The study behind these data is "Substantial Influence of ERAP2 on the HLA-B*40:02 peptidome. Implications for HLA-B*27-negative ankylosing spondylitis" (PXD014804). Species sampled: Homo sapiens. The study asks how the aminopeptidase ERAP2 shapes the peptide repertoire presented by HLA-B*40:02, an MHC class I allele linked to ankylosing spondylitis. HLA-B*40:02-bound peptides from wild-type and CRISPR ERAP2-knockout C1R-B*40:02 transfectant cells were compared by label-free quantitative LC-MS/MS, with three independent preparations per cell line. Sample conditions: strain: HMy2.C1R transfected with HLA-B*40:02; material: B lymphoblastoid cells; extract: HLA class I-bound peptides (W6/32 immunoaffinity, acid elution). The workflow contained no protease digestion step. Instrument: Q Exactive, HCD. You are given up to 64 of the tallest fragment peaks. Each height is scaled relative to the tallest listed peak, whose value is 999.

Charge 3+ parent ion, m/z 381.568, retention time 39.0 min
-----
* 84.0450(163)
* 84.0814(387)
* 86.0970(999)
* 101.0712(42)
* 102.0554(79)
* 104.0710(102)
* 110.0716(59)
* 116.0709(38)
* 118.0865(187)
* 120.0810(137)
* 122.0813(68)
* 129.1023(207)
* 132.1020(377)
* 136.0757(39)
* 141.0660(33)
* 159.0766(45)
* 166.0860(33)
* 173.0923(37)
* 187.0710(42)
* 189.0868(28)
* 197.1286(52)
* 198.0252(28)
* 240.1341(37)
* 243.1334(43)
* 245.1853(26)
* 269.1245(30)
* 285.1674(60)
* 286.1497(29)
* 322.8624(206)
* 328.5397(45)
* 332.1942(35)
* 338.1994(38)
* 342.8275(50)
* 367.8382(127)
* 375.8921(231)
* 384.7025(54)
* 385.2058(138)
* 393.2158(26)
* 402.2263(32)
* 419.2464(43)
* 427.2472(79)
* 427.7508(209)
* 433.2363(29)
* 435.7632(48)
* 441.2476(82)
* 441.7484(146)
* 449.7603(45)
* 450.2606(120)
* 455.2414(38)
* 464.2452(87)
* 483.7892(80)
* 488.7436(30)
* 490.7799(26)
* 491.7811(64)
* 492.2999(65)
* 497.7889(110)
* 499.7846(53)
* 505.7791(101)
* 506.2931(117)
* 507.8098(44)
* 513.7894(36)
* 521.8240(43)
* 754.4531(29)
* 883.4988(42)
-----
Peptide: KEKENRLLL (98%)
Mods: none
Calculated mass: 1141.6819 Da
Share of listed intensity explained: 45%
Bonds covered: 4 of 8
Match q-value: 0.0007
Source protein: Zinc finger CCHC domain-containing protein 10 (ZCCHC10, Q8TBK6)
Position in protein: 79-87
Organism: Homo sapiens
Precursor neutral mass: 1141.682 Da
Interpreted peaks:
mz,ion
84.0450,immonium E-H2O
84.0814,immonium K-NH3
86.0970,immonium L/I
102.0554,immonium E
132.1020,y(1)
240.1341,b(2)-H2O
245.1853,y(2)
375.8921,parent-NH3+++
384.7025,b(6)-NH3++
393.2158,b(6)++
441.2476,b(7)-NH3++
449.7603,b(7)++
497.7889,b(8)-NH3++
506.2931,b(8)++
507.8098,y(8)++